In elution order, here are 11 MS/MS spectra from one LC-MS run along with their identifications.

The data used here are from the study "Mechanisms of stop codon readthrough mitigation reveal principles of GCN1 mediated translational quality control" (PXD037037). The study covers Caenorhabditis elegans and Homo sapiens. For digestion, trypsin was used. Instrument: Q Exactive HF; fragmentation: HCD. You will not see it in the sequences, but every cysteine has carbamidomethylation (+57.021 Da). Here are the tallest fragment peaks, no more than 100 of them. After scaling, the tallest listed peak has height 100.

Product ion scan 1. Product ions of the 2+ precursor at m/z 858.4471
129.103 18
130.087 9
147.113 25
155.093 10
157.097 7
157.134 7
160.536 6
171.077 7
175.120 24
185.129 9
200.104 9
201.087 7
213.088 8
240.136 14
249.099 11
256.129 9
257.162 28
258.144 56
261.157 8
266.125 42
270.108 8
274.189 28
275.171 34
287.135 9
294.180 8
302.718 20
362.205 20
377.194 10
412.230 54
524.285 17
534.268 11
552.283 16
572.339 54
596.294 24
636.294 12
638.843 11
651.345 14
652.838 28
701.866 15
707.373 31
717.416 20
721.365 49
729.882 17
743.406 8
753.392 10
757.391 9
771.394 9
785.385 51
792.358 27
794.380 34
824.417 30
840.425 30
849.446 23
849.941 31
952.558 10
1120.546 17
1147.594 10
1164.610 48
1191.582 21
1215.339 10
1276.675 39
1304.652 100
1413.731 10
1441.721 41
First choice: LAETHPDRAEAIHQK
ID confidence: 99%
Modified residues: none; Precursor error: +2.7 ppm; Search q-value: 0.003; Neutral mass: 1714.880 Da; Order taken from the database: L1-A2, P6-E10
Annotated peaks:
147.11	y1
275.17	y2
412.23	y3
1164.61	y10
651.35	y11++
701.87	y12++
185.13	b2
552.28	b5
1120.55	b10
1191.58	b11
596.29	b11++
1304.65	b12
652.84	b12++
1441.72	b13
721.37	b13++
785.39	b14++
129.10	y1-H2O
130.09	y1-NH3
257.16	y2-H2O
258.14	y2-NH3
707.37	y6-H2O
1147.59	y10-NH3
757.39	y13-H2O++
534.27	b5-H2O
157.13	a2
524.29	a5
1276.68	a12
1413.73	a13
849.45	precursor-H2O++
849.94	precursor-NH3++
201.09	internal AE
213.09	internal PD
266.13	internal HQ

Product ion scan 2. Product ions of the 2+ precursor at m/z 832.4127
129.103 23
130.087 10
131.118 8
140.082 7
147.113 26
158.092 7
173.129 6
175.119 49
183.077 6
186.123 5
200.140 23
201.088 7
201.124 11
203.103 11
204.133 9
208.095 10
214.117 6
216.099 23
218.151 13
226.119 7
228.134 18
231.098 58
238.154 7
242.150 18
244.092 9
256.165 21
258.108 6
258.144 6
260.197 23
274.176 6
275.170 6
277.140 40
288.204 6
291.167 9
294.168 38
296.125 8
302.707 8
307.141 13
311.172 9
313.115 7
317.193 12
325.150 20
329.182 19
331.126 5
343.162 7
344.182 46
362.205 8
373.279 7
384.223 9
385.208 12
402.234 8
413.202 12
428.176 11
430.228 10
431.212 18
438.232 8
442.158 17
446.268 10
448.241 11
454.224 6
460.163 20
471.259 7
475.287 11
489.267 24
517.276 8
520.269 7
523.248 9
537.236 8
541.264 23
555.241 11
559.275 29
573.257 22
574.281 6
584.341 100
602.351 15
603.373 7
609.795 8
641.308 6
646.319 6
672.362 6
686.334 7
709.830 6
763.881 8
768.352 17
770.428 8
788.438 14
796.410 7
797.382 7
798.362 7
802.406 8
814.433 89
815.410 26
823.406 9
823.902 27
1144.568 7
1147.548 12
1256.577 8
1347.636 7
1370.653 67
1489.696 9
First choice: HRPEQVAAEEAEAAR
ID confidence: 99%
Modified residues: none; Precursor error: +2.1 ppm; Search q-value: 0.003; Neutral mass: 1662.811 Da; Order taken from the database: P3-E4, Q5-E9
Annotated peaks:
175.12	y1
317.19	y3
517.28	y5
646.32	y6
1144.57	y11
1370.65	y13
763.88	y14++
294.17	b2
520.27	b4
1147.55	b10
574.28	b10++
609.80	b11++
1347.64	b12
709.83	b13++
1489.70	b14
158.09	y1-NH3
1256.58	y12-NH3
277.14	b2-NH3
823.41	precursor-H2O++
823.90	precursor-NH3++
242.15	internal VAA
343.16	internal AEAA

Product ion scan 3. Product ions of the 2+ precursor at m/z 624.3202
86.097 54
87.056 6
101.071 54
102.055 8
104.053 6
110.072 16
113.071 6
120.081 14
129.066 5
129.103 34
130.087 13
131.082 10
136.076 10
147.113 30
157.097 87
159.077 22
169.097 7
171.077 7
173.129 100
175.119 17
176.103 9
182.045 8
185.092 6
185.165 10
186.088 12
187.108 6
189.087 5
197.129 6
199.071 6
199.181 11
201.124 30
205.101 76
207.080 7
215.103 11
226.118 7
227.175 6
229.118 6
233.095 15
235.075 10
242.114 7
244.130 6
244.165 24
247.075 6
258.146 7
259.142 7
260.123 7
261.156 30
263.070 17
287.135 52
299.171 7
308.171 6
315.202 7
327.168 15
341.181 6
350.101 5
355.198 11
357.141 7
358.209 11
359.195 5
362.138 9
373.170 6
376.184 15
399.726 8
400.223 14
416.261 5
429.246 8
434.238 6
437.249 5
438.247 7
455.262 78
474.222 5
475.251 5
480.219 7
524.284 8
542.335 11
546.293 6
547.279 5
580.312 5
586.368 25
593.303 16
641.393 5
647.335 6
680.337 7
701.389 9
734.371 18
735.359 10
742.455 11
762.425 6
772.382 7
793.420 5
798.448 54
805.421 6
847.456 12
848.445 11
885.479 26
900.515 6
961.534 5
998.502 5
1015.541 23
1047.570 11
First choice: TMDGTTVLNAPK
ID confidence: 99%
Modified residues: none; Precursor error: +2.5 ppm; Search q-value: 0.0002; Neutral mass: 1246.626 Da; Order taken from the database: T1-M2, G4-T5
Annotated peaks:
147.11	y1
244.17	y2
315.20	y3
429.25	y4
542.34	y5
641.39	y6
742.46	y7
900.52	y9
1015.54	y10
233.10	b2
129.10	y1-H2O
130.09	y1-NH3
205.10	a2
86.10	immonium L/I
87.06	immonium N
104.05	immonium M
Likely co-fragmented peptide: SIGDIGHLPPNK [z=2] - b2 201.12, b3 258.15, y2 261.16, y3 358.21, b4 373.17, y4 455.26, b7 680.34, y7 762.43, b8 793.42

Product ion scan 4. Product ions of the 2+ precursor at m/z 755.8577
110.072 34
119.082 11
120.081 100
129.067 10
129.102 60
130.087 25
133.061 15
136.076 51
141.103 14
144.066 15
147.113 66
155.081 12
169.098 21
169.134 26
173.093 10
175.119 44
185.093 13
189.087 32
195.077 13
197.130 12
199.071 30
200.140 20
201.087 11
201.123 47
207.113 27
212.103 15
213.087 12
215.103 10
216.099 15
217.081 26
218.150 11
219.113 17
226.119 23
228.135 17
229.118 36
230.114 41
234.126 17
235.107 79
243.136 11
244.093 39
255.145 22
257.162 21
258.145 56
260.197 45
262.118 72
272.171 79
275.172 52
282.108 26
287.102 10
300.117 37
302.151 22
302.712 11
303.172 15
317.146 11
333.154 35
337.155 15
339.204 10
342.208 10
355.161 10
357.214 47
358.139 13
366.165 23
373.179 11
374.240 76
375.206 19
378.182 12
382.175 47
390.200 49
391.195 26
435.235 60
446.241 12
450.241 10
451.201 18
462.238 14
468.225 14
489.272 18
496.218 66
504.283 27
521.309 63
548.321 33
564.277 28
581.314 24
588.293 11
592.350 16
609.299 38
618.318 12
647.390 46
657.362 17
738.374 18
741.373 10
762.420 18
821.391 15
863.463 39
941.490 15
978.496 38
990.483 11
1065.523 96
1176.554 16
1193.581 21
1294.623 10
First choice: DTTQSDTDVIYPR
ID confidence: 99%
Modified residues: none; Precursor error: +4.1 ppm; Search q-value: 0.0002; Neutral mass: 1509.701 Da; Order taken from the database: D1-T2
Annotated peaks:
175.12	y1
272.17	y2
435.24	y3
548.32	y4
647.39	y5
762.42	y6
863.46	y7
978.50	y8
1065.52	y9
1193.58	y10
1294.62	y11
217.08	b2
255.15	y2-NH3
1176.55	y10-NH3
588.29	y10-H2O++
199.07	b2-H2O
300.12	b3-H2O
189.09	a2
317.15	internal TQS
136.08	immonium Y

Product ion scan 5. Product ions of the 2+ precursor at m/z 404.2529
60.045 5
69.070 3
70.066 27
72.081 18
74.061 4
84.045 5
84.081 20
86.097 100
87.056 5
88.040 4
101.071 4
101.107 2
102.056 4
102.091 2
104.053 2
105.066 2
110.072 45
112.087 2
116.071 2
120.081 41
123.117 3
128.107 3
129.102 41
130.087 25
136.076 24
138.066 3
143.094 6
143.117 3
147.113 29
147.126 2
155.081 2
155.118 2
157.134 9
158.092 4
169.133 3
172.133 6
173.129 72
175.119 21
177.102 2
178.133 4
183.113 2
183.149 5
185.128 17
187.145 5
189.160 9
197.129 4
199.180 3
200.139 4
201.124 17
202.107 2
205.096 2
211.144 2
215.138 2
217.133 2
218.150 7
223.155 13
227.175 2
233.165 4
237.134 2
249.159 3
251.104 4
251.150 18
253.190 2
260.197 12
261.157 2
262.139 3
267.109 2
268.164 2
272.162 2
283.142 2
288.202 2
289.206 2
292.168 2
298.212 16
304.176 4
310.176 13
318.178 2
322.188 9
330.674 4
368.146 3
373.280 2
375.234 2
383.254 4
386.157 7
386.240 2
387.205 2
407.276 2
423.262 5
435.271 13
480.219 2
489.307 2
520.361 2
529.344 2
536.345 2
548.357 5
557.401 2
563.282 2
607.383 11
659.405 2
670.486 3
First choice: SIAILYK
ID confidence: 95%
Modified residues: none; Precursor error: +1.3 ppm; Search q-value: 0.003; Neutral mass: 806.491 Da; Order taken from the database: S1-I2
Annotated peaks:
147.11	y1
310.18	y2
423.26	y3
536.35	y4
607.38	y5
201.12	b2
272.16	b3
129.10	y1-H2O
130.09	y1-NH3
292.17	y2-H2O
183.11	b2-H2O
60.05	a1
173.13	a2
298.21	internal IAI
84.08	immonium K-NH3
86.10	immonium L/I
101.11	immonium K
136.08	immonium Y

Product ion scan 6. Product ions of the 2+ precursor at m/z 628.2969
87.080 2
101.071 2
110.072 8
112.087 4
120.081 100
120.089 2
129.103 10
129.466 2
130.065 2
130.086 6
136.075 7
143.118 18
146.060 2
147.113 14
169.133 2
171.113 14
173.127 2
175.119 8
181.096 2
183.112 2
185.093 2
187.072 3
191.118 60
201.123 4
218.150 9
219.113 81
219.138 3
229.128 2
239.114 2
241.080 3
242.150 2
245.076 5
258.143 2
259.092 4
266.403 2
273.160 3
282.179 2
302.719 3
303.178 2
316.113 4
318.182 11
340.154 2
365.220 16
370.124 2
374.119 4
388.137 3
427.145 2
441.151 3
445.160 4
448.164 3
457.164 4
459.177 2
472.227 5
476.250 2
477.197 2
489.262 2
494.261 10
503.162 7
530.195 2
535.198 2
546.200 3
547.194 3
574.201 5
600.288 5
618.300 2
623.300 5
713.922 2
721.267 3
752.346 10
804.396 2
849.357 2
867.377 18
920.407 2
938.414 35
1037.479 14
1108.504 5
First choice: FAVADEEEFAK
ID confidence: 99%
Modified residues: none; Precursor error: +1.9 ppm; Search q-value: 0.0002; Neutral mass: 1254.579 Da; Order taken from the database: F1-A2
Annotated peaks:
147.11	y1
218.15	y2
365.22	y3
494.26	y4
623.30	y5
752.35	y6
867.38	y7
938.41	y8
1037.48	y9
219.11	b2
318.18	b3
129.10	y1-H2O
130.09	y1-NH3
201.12	y2-NH3
476.25	y4-H2O
849.36	y7-H2O
920.41	y8-H2O
191.12	a2
143.12	internal AV-CO
171.11	internal AV
187.07	internal AD
241.08	internal EE-H2O
242.15	internal AVA
245.08	internal DE
259.09	internal EE
316.11	internal ADE
370.12	internal EEE-H2O
374.12	internal DEE
388.14	internal EEE
445.16	internal ADEE
477.20	internal EEFA
503.16	internal DEEE
120.08	immonium F

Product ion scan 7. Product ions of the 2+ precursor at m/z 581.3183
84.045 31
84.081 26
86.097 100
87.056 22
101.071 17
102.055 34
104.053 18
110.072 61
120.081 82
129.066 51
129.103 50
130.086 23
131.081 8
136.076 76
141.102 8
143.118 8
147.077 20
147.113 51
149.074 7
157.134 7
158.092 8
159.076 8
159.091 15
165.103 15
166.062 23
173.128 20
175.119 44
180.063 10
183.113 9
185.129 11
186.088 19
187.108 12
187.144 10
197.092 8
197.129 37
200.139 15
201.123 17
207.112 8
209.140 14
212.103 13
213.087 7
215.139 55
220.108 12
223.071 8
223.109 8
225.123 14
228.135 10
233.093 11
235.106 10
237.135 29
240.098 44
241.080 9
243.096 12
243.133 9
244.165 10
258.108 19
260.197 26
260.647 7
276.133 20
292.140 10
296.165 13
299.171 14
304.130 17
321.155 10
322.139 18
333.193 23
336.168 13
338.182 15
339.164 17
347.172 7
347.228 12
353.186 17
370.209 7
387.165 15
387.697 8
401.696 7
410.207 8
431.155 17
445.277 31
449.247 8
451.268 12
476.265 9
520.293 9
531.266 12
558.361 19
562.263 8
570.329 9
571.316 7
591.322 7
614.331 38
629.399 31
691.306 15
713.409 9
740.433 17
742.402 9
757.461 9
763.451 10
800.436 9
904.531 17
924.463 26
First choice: EQFQALGQLK
ID confidence: 99%
Modified residues: none; Precursor error: +2.6 ppm; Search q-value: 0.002; Neutral mass: 1160.622 Da; Order taken from the database: E1-Q2, G7-Q8
Annotated peaks:
147.11	y1
260.20	y2
445.28	y4
558.36	y5
629.40	y6
757.46	y7
904.53	y8
258.11	b2
129.10	y1-H2O
130.09	y1-NH3
740.43	y7-NH3
240.10	b2-H2O
241.08	b2-NH3
387.17	b3-H2O
102.06	a1
299.17	internal LGQ
347.17	internal FQA
370.21	internal QALG
84.05	immonium E-H2O
84.08	immonium K-NH3
86.10	immonium L/I
101.07	immonium Q
120.08	immonium F

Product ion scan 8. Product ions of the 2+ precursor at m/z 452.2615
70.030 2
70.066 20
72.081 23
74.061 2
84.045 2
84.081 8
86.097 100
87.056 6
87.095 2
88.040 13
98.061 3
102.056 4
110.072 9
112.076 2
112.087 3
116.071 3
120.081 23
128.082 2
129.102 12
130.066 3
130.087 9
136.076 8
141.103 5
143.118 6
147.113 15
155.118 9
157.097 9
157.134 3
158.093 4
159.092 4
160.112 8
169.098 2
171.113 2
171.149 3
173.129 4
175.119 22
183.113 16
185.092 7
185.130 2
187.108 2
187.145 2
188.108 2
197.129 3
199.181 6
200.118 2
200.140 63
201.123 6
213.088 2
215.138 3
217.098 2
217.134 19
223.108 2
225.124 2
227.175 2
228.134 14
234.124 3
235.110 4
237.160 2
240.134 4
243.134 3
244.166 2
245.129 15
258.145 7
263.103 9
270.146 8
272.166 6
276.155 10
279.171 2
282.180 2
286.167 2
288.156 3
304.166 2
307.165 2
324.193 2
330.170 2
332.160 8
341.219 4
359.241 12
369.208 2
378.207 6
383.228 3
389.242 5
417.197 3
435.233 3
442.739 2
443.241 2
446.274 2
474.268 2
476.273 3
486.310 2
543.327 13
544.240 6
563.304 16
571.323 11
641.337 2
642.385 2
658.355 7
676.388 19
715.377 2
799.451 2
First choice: NLLSSLEK
ID confidence: 99%
Modified residues: none; Precursor error: +1.3 ppm; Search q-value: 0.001; Neutral mass: 902.508 Da; Order taken from the database: N1-L2
Annotated peaks:
147.11	y1
276.16	y2
389.24	y3
476.27	y4
563.30	y5
676.39	y6
228.13	b2
341.22	b3
129.10	y1-H2O
130.09	y1-NH3
258.15	y2-H2O
324.19	b3-NH3
87.06	a1
200.14	a2
270.15	internal LSS-H2O
288.16	internal LSS
330.17	internal SLE
417.20	internal SSLE
84.05	immonium E-H2O
84.08	immonium K-NH3
86.10	immonium L/I
102.06	immonium E

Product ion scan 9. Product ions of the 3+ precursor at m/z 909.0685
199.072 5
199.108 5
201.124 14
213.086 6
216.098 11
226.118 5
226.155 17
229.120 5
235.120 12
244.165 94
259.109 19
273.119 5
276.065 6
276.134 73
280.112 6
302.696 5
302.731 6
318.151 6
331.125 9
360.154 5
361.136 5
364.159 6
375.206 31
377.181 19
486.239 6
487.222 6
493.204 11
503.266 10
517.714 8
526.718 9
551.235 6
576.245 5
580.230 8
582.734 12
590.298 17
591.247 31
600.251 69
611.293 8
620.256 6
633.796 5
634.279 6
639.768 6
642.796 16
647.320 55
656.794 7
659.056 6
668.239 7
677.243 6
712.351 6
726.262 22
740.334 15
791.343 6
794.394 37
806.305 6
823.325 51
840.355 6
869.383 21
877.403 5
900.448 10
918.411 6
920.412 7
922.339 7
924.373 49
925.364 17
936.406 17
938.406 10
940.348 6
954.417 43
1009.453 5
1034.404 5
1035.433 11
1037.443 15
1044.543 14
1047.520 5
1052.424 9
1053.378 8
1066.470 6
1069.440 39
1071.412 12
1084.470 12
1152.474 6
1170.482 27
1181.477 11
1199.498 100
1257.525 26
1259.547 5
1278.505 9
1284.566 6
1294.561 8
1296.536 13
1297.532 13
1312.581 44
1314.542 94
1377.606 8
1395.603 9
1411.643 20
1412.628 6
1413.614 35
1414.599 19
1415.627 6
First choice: FQTPHEESQDIVGSTDCFGSQMPK
ID confidence: 99%
Modified residues: only the fixed ones; Precursor error: +1.5 ppm; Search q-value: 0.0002; Neutral mass: 2724.184 Da; Order taken from the database: F1-Q2, P4-H5, S8-Q9, P23-K24
Annotated peaks:
244.17	y2
375.21	y3
503.27	y4
590.30	y5
647.32	y6
794.39	y7
954.42	y8
1069.44	y9
1170.48	y10
1257.53	y11
1314.54	y12
1413.61	y13
276.13	b2
377.18	b3
611.29	b5
740.33	b6
869.38	b7
1084.47	b9
1199.50	b10
600.25	b10++
1312.58	b11
656.79	b11++
1411.64	b12
226.16	y2-H2O
486.24	y4-NH3
936.41	y8-H2O
1052.42	y9-NH3
526.72	y9-NH3++
1152.47	y10-H2O
620.26	y11-H2O++
1296.54	y12-H2O
1395.60	y13-H2O
259.11	b2-NH3
360.15	b3-NH3
938.41	b8-H2O
1181.48	b10-H2O
591.25	b10-H2O++
1294.56	b11-H2O
199.11	internal TP
201.12	internal DI-CO
216.10	internal SQ
229.12	internal DI
235.12	internal PH
273.12	internal GSQ
276.07	internal DC
331.13	internal SQD
361.14	internal GSTD
364.16	internal PHE
493.20	internal PHEE
1297.53	y12-H2O 13C

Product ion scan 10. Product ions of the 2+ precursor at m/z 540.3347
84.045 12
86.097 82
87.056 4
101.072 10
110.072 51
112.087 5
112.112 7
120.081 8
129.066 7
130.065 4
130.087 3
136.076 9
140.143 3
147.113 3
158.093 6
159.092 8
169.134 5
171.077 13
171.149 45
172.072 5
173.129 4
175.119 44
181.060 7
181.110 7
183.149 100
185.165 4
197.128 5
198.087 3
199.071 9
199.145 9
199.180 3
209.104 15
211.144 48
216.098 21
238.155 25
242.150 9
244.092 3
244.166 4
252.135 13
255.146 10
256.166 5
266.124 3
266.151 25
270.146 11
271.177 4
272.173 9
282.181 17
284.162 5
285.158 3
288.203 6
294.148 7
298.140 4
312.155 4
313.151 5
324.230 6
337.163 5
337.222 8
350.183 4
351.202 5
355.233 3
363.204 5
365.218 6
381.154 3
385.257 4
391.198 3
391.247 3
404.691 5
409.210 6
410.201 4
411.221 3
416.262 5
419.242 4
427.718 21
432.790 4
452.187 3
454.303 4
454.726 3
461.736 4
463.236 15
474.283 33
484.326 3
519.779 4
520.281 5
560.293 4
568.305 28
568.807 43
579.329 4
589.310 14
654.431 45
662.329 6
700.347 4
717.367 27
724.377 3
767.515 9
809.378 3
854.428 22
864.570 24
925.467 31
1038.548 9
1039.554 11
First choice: TNPILGVIPR
ID confidence: 99%
Modified residues: none; Precursor error: +4.6 ppm; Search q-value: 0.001; Neutral mass: 1078.655 Da; Order taken from the database: T1-N2
Annotated peaks:
175.12	y1
272.17	y2
385.26	y3
484.33	y4
271.18	y5++
654.43	y6
767.52	y7
864.57	y8
432.79	y8++
216.10	b2
313.15	b3
158.09	y1-NH3
255.15	y2-NH3
198.09	b2-H2O
199.07	b2-NH3
409.21	b4-NH3
285.16	a3
324.23	internal PIL
86.10	immonium L/I
87.06	immonium N
112.09	immonium R-NH3

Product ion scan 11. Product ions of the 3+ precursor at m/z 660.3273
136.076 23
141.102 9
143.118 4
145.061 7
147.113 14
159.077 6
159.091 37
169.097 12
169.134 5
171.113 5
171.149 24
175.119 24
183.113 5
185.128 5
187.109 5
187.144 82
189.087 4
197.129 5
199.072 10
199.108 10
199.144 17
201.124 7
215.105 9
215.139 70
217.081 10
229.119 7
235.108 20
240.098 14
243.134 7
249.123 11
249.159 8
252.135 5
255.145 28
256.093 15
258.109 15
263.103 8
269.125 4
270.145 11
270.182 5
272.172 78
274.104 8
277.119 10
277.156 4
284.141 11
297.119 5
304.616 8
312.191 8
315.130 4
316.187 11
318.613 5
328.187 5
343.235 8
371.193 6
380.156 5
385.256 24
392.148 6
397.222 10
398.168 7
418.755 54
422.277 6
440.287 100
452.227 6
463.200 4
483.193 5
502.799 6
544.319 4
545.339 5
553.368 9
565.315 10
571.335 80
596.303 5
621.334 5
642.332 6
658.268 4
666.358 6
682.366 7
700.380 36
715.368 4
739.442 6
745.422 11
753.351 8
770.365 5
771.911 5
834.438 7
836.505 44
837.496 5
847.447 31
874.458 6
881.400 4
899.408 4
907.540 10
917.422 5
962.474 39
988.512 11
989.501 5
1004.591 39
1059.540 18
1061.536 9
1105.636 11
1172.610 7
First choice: GSEYLEQLANEAEELRK
ID confidence: 90%
Modified residues: none; Precursor error: -2.2 ppm; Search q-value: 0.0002; Neutral mass: 1977.960 Da; Order taken from the database: G1-S2, E6-L8, A12-E13, E14-R16
Annotated peaks:
147.11	y1
545.34	y4
745.42	y6
874.46	y7
988.51	y8
1059.54	y9
715.37	y12++
771.91	y13++
145.06	b2
274.10	b3
642.33	y11-NH3++
256.09	b3-H2O
136.08	immonium Y
Likely co-fragmented peptide: VVEQGTSSEVDFEWIPR [z=3] - y1 175.12, b2 199.14, y2 272.17, b3 328.19, y3 385.26, y4 571.34, y5 700.38, y6 847.45, b9 917.42, y7 962.47, y8 1061.54